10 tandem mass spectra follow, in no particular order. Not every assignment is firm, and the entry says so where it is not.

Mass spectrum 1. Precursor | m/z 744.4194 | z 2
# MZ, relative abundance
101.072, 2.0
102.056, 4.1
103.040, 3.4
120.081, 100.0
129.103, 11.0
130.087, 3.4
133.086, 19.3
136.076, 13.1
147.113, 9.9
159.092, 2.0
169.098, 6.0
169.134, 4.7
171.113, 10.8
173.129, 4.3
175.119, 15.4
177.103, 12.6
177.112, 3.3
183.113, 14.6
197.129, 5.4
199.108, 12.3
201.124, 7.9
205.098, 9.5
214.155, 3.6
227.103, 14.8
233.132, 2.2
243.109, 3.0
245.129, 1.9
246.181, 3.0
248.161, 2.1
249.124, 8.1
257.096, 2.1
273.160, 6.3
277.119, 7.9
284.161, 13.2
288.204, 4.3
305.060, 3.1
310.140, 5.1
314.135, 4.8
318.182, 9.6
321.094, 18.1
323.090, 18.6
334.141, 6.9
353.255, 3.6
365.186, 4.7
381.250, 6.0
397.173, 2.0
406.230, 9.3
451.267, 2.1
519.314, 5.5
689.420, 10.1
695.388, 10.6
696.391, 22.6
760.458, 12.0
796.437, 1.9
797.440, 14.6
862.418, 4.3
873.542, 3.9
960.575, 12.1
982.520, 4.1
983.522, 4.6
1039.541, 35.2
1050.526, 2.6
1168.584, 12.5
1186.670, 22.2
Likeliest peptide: ISTPESLAGILGTTK
Confidence: firm
Alternative assignments: none in contention
Error: -0.0 ppm
Measured neutral mass: 1486.824 Da
Cleavage: one end was not made by the enzyme
Order not shown by the fragments: I1-S2, P4-E5, G9-I10, G12-T13
Explained peaks: immonium E = 102.06, y_1-H2O = 129.10, y_1-NH3 = 130.09, y_1 = 147.11, a_2 = 173.13, b_2-H2O = 183.11, b_2 = 201.12, y_2 = 248.16, b_3-H2O = 284.16, internal PES = 314.14, y_4 = 406.23, y_5 = 519.31, y_7 = 689.42, y_8 = 760.46, y_9 = 873.54, y_10 = 960.58, y_12 = 1186.67

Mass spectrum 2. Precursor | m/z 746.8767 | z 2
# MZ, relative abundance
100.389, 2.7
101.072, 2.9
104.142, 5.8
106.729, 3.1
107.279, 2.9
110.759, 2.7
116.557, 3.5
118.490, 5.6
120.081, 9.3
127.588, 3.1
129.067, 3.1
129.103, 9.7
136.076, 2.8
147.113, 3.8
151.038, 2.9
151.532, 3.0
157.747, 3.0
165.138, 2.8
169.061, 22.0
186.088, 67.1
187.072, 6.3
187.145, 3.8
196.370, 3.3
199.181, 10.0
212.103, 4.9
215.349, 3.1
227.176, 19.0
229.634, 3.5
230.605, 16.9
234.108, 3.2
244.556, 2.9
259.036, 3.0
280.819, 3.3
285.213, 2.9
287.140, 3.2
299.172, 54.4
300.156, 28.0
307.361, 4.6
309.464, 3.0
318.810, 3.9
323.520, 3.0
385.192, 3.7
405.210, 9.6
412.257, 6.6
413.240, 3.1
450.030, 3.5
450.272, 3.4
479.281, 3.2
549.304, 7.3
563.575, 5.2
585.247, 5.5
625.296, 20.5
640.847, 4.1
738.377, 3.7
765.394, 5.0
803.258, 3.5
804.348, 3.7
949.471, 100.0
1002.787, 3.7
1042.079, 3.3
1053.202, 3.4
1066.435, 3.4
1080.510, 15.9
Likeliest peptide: GQ[Deamidated]ILMPNIGYGSNK
Confidence: speculative
Alternative assignments: GQILMPNIGYGSNK picked at isotope +1 - speculative
Measured neutral mass: 1491.739 Da
Explained peaks (best match): y_1-H2O = 129.10, immonium Y = 136.08, y_1 = 147.11, b_2-H2O = 169.06, b_2 = 187.07, b_3 = 300.16, y_4 = 405.21, b_4 = 413.24, y_6 = 625.30, y_7 = 738.38, y_9 = 949.47, y_10 = 1080.51

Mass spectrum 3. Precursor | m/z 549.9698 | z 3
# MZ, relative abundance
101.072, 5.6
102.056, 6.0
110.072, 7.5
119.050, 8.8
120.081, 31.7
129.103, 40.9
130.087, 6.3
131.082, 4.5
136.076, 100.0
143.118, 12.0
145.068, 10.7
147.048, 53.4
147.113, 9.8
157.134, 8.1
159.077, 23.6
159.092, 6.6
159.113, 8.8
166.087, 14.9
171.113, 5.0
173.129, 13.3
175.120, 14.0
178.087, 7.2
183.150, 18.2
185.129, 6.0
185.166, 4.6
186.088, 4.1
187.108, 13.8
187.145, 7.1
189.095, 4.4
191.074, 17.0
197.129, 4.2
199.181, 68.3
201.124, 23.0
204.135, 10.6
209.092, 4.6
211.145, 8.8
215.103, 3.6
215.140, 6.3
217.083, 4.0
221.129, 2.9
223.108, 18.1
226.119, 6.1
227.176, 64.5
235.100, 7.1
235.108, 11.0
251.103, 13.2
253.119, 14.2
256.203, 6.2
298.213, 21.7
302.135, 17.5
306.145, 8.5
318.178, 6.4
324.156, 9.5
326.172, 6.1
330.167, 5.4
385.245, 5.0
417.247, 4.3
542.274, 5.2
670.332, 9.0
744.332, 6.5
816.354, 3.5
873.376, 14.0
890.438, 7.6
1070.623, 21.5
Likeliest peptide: unidentified
Measured neutral mass: 1646.888 Da

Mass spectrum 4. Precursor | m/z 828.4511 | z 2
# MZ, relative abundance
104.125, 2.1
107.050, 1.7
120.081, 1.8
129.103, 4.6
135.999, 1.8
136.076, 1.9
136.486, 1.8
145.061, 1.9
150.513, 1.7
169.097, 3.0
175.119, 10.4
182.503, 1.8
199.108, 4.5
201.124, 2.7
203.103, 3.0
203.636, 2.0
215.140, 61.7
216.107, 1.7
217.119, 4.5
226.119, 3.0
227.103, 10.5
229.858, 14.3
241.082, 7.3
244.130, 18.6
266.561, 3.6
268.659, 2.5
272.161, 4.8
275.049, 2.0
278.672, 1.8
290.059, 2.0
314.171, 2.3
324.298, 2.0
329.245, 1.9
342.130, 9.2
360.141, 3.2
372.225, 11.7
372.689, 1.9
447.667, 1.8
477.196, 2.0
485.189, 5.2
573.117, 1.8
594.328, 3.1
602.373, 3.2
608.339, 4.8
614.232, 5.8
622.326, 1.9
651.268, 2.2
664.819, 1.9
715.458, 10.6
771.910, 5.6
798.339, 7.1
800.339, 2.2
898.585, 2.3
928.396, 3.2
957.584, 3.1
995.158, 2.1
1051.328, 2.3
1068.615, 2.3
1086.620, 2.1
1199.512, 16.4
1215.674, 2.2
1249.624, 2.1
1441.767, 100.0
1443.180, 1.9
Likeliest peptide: LTPEEEEILNKK[Carbamidomethyl]R
Confidence: speculative
Alternative assignments: LTPEEEEILNK[Carbamidomethyl]KR - speculative
Measured neutral mass: 1654.888 Da
Explained peaks (best match): y_1 = 175.12, internal TP = 199.11, b_2 = 215.14, internal PE = 227.10, internal PEEE = 485.19, y_4 = 602.37, y_9++ = 608.34, internal PEEEE = 614.23, y_5 = 715.46, y_12++ = 771.91, y_7 = 957.58, y_8-H2O = 1068.62, y_8 = 1086.62, y_9 = 1215.67, y_11 = 1441.77

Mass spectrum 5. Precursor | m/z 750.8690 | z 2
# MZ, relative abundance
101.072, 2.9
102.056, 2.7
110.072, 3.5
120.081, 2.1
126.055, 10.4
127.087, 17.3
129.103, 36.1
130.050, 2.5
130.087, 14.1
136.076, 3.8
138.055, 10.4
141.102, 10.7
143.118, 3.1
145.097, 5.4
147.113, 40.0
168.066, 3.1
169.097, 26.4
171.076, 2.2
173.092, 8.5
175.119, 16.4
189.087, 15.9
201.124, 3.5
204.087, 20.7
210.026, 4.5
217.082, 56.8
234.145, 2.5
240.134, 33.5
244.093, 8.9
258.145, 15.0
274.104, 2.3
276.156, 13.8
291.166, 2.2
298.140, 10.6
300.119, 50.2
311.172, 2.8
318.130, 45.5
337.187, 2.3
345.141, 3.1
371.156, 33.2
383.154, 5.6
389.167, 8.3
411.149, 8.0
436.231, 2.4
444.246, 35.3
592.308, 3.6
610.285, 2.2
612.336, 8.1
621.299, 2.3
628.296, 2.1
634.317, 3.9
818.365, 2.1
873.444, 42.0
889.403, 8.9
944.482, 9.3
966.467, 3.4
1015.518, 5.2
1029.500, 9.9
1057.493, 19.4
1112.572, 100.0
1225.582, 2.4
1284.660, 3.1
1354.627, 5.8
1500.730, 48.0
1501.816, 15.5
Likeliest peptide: no peptide assigned
Measured neutral mass: 1499.723 Da

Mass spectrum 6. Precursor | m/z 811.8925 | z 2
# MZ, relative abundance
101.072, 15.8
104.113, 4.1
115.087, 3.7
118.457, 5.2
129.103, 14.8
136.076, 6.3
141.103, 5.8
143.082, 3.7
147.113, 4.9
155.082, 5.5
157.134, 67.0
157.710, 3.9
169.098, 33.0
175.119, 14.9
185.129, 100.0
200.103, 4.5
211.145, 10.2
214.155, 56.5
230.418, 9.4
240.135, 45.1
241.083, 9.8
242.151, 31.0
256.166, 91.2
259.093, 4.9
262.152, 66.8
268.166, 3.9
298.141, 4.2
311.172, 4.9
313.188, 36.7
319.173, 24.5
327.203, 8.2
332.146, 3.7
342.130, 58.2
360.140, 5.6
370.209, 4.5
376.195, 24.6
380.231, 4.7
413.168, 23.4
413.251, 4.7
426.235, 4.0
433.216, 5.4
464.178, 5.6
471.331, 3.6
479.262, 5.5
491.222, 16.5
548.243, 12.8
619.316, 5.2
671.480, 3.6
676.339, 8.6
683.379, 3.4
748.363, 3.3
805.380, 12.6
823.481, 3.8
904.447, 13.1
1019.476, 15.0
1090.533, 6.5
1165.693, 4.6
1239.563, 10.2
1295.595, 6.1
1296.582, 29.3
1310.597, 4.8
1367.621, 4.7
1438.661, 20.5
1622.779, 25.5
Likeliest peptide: ALAAGGYDVEK[Carboxymethyl]NNSR
Confidence: tentative
Alternative assignments: none in contention
Measured neutral mass: 1621.770 Da
Explained peaks: internal AA-CO = 115.09, immonium Y = 136.08, internal AA = 143.08, a_2 = 157.13, y_1 = 175.12, b_2 = 185.13, internal AAG = 200.10, b_3 = 256.17, y_2 = 262.15, internal LAAG = 313.19, b_4 = 327.20, y_3 = 376.20, y_5 = 676.34, y_6 = 805.38, y_7 = 904.45, y_8 = 1019.48, y_10 = 1239.56, y_11 = 1296.58, y_12 = 1367.62, y_13 = 1438.66, precursor = 1622.78

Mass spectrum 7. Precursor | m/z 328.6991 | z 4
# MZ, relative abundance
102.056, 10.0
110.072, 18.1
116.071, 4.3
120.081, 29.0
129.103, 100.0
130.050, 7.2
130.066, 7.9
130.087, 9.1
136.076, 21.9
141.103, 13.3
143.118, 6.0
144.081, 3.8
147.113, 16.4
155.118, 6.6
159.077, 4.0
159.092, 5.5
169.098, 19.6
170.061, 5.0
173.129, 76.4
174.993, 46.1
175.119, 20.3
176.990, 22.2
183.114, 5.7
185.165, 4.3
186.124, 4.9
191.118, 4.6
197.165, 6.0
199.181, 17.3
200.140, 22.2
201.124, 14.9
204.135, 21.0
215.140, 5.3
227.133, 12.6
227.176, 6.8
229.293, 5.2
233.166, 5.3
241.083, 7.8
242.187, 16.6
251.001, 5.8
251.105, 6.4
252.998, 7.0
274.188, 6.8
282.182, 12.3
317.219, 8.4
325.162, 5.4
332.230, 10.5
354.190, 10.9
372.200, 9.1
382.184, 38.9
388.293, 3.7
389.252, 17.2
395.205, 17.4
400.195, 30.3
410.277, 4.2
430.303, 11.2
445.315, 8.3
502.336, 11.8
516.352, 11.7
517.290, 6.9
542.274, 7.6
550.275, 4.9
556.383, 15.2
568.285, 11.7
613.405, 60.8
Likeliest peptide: ERGGVSLPALK[Carbamidomethyl]K
Confidence: fair
Alternative assignments: none in contention
Measured neutral mass: 1310.767 Da
Explained peaks: a_1 = 102.06, y_1-H2O = 129.10, y_1-NH3 = 130.09, y_1 = 147.11, internal LPA = 282.18, b_3-H2O = 325.16, y_2 = 332.23, a_4 = 372.20, b_4-H2O = 382.18, b_4 = 400.20, y_3 = 445.32, y_4 = 516.35, b_6-H2O = 568.29, y_5 = 613.41

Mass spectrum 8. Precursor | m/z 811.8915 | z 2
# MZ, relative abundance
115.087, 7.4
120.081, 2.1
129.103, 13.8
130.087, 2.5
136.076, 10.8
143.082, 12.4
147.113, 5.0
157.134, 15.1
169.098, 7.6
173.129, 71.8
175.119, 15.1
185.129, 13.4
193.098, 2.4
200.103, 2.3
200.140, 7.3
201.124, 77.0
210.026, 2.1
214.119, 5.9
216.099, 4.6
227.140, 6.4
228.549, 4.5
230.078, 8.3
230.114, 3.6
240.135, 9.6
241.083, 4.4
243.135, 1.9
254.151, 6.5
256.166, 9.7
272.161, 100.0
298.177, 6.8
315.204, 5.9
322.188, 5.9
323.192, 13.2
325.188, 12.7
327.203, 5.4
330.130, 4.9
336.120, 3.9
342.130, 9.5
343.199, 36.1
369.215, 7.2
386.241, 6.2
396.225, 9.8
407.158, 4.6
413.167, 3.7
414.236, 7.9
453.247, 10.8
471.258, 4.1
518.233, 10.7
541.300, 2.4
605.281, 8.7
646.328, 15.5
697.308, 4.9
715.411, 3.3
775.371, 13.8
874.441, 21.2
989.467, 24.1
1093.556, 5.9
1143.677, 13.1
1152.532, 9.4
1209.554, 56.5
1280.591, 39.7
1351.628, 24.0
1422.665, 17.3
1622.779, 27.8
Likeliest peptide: SLAAAGYDVEKNNS[Formyl]R
Confidence: fair
Alternative assignments: SLAAAGYDVEK[Formyl]NNSR - speculative
Measured neutral mass: 1621.768 Da
Explained peaks (best match): internal AA-CO = 115.09, immonium Y = 136.08, internal AA = 143.08, internal LA-CO = 157.13, a_2 = 173.13, y_1 = 175.12, internal LA = 185.13, internal AAG = 200.10, b_2 = 201.12, internal AAA = 214.12, internal NS[Formyl] = 230.08, b_3-H2O = 254.15, internal LAA = 256.17, b_3 = 272.16, a_4 = 315.20, b_4-H2O = 325.19, internal LAAA = 327.20, internal GYD = 336.12, b_4 = 343.20, a_5 = 386.24, b_5-H2O = 396.23, internal AGYD = 407.16, b_5 = 414.24, b_6-H2O = 453.25, b_6 = 471.26, y_4 = 518.23, y_10++ = 605.28, y_5 = 646.33, y_6 = 775.37, y_7 = 874.44, y_8 = 989.47, y_9 = 1152.53, y_10 = 1209.55, y_11 = 1280.59, y_12 = 1351.63, y_13 = 1422.67, precursor = 1622.78

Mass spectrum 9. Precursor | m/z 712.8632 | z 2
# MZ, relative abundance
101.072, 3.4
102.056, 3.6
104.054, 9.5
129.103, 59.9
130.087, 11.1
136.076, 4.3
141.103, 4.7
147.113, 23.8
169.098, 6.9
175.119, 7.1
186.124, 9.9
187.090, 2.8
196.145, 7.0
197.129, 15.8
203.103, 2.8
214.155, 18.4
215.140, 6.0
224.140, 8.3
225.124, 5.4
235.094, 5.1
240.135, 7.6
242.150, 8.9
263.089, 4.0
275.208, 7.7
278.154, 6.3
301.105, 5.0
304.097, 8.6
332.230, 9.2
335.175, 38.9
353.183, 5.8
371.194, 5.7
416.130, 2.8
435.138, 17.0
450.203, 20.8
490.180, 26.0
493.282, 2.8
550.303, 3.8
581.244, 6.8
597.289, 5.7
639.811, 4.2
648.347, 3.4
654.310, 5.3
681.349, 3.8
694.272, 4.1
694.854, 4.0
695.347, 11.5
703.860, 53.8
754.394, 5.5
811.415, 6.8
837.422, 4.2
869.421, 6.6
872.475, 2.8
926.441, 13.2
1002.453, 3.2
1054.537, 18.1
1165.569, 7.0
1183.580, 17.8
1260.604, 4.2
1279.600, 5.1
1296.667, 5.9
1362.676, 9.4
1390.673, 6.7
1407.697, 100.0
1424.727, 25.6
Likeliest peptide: QLEKD[Carbamidomethyl]FNSMKK
Confidence: tentative
Alternative assignments: QLEK[Carbamidomethyl]DFNSMKK - speculative; QLEKDFNSMK[Carbamidomethyl]K - speculative
Measured neutral mass: 1423.712 Da
Explained peaks (best match): a_1 = 101.07, immonium E = 102.06, immonium M = 104.05, y_1-H2O = 129.10, y_1-NH3 = 130.09, y_1 = 147.11, a_2 = 214.16, b_2-H2O = 224.14, b_2-NH3 = 225.12, b_2 = 242.15, y_2 = 275.21, b_3-H2O = 353.18, b_3 = 371.19, y_4 = 493.28, b_10++ = 639.81, b_5-NH3 = 654.31, precursor-H2O++ = 703.86, y_6 = 754.39, y_7 = 926.44, b_8-NH3 = 1002.45, y_8 = 1054.54, y_9-H2O = 1165.57, y_9 = 1183.58, b_10-H2O = 1260.60, y_10 = 1296.67, precursor = 1424.73

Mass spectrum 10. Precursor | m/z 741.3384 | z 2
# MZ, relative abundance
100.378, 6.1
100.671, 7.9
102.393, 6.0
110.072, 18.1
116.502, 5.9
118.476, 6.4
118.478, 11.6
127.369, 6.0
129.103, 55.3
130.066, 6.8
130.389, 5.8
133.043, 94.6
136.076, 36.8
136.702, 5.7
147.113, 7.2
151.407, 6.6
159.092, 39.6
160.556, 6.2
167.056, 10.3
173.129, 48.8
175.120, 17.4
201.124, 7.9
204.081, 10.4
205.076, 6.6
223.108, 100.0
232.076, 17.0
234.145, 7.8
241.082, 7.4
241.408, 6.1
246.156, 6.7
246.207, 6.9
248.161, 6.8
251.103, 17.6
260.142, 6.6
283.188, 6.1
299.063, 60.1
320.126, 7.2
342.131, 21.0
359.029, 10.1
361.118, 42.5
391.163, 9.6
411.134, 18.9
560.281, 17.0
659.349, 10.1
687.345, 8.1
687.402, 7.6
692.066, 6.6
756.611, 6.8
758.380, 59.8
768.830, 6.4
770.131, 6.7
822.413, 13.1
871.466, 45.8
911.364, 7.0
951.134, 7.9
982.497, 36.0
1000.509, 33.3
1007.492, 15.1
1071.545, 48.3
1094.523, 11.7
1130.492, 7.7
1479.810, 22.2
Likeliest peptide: SYC[Carbamidomethyl]AEIAH[Oxidation]NVSSK
Confidence: fair
Alternative assignments: none in contention
Measured neutral mass: 1480.662 Da
Explained peaks: immonium H = 110.07, y_1-H2O = 129.10, immonium C(cam) = 133.04, immonium Y = 136.08, y_1 = 147.11, a_2 = 223.11, y_2 = 234.15, b_2 = 251.10, internal C[Carbamidomethyl]AE = 361.12, b_3 = 411.13, y_6 = 687.35, y_7 = 758.38, y_8 = 871.47, y_9-H2O = 982.50, y_9 = 1000.51, y_10 = 1071.55

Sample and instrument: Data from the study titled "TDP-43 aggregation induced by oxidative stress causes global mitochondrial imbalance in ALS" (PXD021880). The sample originates from Mus musculus. Peptides were produced with trypsin as the protease. Data were collected on Q Exactive HF. Fragment peaks have been charge-reduced to 1+ wherever their charge could be determined.